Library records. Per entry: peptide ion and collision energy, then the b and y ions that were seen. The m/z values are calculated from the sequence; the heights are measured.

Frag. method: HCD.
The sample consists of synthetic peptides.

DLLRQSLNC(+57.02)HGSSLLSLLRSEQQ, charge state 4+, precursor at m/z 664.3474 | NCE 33
147.076	100	y1
229.118	26	b2
275.135	5	y2
342.202	3	b3
594.637	4	b16+++
619.309	11	b10++
647.311	17	y5
647.820	10	b11++
691.336	17	b12++
709.386	3	y13++
722.060	10	b19+++
734.852	36	b13++
760.395	21	y6
791.394	44	b14++
794.085	31	b21+++
809.424	6	y21+++
836.771	37	b22+++
847.936	16	b15++
873.479	12	y7
891.452	17	b16++
940.521	7	b8
960.511	11	y8
1100.552	5	b9
1190.624	3	b21++

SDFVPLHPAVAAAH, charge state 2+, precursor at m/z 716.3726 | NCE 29
156.077	49	y1
203.066	9	b2
227.114	12	y2
298.151	5	y3
318.677	2	y7++
350.135	100	b3
369.188	6	y4
387.206	19	y8++
443.748	1	y9++
449.203	13	b4
468.257	3	y5
492.275	83	y10++
532.282	1	b10++
539.294	3	y6
541.809	9	y11++
546.256	4	b5
567.801	1	b11++
603.319	1	b12++
615.343	11	y12++
636.346	52	y7
638.838	1	b13++
659.340	2	b6
672.857	1	y13++
773.405	12	y8
796.399	10	b7
886.489	4	y9
893.452	1	b8
964.489	1	b9
983.542	71	y10
1063.557	2	b10
1082.611	2	y11
1134.594	2	b11
1205.631	5	b12
1229.679	1	y12
1276.668	11	b13

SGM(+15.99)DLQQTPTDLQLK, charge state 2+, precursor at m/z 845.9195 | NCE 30
147.113	17	y1
260.197	18	y2
292.096	8	b3
388.255	12	y3
407.123	40	b4
501.340	17	y4
520.207	27	b5
616.366	6	y5
648.266	15	b6
717.414	2	y6
776.324	8	b7
814.467	100	y7
877.372	12	b8
915.515	60	y8
1043.573	40	y9
1171.632	30	y10
1284.716	10	y11
1399.743	10	y12

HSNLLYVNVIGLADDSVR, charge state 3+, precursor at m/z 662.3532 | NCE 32
175.119	14	y1
225.098	1	b2
274.187	2	y2
283.158	1	b5++
361.219	13	y3
364.690	10	b6++
388.201	1	y7++
414.224	14	b7++
452.225	7	b4
471.246	8	b8++
473.254	3	y9++
476.246	15	y4
520.780	17	b9++
565.309	29	b5
577.322	2	b10++
591.273	18	y5
662.310	62	y6
728.373	38	b6
775.394	16	y7
827.441	18	b7
832.416	100	y8
941.484	51	b8
945.500	43	y9
1040.552	25	b9
1044.568	4	y10
1153.636	1	b10
1158.611	5	y11
1210.658	6	b11
1646.911	1	y15

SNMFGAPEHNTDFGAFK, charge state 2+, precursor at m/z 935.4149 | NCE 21
147.113	4	y1
202.082	7	b2
294.181	10	y2
333.123	14	b3
365.218	3	y3
422.240	7	y4
480.191	5	b4
537.213	3	b5
569.308	27	y5
608.250	25	b6
631.794	15	y11++
667.312	6	y12++
684.335	2	y6
695.823	14	y13++
753.309	4	b14++
769.357	35	y14++
785.383	2	y7
788.828	10	b15++
834.345	3	b8
834.877	23	y15++
862.362	7	b16++
891.899	4	y16++
899.426	10	y8
971.404	7	b9
1036.485	10	y9
1085.447	3	b10
1165.527	2	y10
1186.495	3	b11
1262.580	100	y11
1301.521	30	b12
1333.617	9	y12
1390.639	19	y13
1448.590	4	b13
1505.611	2	b14
1537.707	5	y14
1576.649	11	b15
1723.717	5	b16

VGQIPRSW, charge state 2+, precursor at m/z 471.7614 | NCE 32
157.097	7	b2
205.097	4	y1
273.145	4	y4++
285.156	33	b3
292.129	1	y2
398.240	2	b4
448.230	3	y3
545.283	100	y4
658.367	27	y5
786.426	10	y6
843.447	42	y7